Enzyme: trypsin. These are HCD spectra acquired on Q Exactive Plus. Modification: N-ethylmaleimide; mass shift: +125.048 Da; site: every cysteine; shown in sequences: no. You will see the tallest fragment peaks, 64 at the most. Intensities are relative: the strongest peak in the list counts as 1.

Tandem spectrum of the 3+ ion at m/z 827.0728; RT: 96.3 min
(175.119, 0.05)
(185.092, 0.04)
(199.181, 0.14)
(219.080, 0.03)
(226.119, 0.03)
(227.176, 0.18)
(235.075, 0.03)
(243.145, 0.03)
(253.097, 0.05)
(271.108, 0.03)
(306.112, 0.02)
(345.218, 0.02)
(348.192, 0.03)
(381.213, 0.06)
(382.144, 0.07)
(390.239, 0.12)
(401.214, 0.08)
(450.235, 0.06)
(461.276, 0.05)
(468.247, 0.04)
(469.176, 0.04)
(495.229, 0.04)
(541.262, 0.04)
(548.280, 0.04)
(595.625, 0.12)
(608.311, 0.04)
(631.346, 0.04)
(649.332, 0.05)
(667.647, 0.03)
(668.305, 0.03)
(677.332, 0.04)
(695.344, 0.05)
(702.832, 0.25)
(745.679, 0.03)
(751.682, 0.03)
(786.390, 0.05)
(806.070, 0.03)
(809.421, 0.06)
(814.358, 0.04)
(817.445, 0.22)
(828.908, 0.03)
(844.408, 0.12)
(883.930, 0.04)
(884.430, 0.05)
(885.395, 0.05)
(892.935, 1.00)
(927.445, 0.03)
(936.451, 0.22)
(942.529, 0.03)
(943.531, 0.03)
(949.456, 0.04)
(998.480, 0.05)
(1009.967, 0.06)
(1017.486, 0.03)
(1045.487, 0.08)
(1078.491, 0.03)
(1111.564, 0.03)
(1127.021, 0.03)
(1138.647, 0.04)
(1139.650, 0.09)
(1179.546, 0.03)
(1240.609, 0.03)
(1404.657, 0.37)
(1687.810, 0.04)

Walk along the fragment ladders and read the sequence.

The precursor, m/z 827.0728 with charge state 3+, has neutral mass 2478.197 Da.

y ions read from the C-terminal end; the starting point is water plus a proton (19.018):
y1 175.119: +156.101 = R
y3 401.214: +226.095 = maybe E + P; order not shown
y4 548.280: +147.066 = F
y5 649.332: +101.052 = T
y6 786.390: +137.058 = H
y7 949.456: +163.066 = Y
y8 1078.491: +129.035 = E
y9 1179.546: +101.055 = T
y11 1404.657: +225.111 = maybe P + Q; order not shown
y 1687.810: +283.153 = residues left unassigned
The whole peptide (MH+) lies 791.39 above the last y ion, matching residues left unassigned

Beginning at a proton (1.007), read the b ions from the N-terminus:
b2 227.176: +226.169 = a mass that would fit L/I + L/I
b3 390.239: +163.063 = Y
b4 461.276: +71.037 = A
b5 608.311: +147.035 = M(+15.99)
b6 695.344: +87.033 = S

From b 695.344, y 1687.810 and the neutral mass: 97.06 = P

What the steps support is <gap 226.169>YAM[Oxidation]SP<gap 283.153><gap 225.111>TEYHTF<gap 226.095>R; they leave the rest open.

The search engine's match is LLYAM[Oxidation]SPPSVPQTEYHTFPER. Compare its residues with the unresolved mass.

- LL: calculated 226.168, observed 226.169
- PSV: calculated 283.153, observed 283.153
- PQ: calculated 225.111, observed 225.111
- PE: calculated 226.095, observed 226.095
Calculated mass 2478.189 Da; observed 2478.197 Da.

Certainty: 99%
What each peak is: 175.119 -> y1, 401.214 -> y3, 548.280 -> y4, 649.332 -> y5, 786.390 -> y6, 949.456 -> y7, 1078.491 -> y8, 1179.546 -> y9, 1404.657 -> y11, 702.832 -> y11++, 1687.810 -> y14, 844.408 -> y14++, 892.935 -> y15++, 936.451 -> y16++, 1009.967 -> y17++, 1045.487 -> y18++, 1127.021 -> y19++, 751.682 -> y19+++, 227.176 -> b2, 390.239 -> b3, 461.276 -> b4, 608.311 -> b5, 695.344 -> b6, 883.930 -> y15-H2O++, 927.445 -> y16-H2O++, 631.346 -> b6-CH4SO, 677.332 -> b6-H2O, 199.181 -> a2, 185.092 -> int(SP), 219.080 -> int(AM[Oxidation]), 226.119 -> int(PQ), 235.075 -> int(M[Oxidation]S), 306.112 -> int(AM[Oxidation]S), 348.192 -> int(LYA), 381.213 -> int(PPSV), 382.144 -> int(YAM[Oxidation]), 469.176 -> int(YAM[Oxidation]S), 495.229 -> int(LYAM[Oxidation]), 884.430 -> y15-H2O++ isotope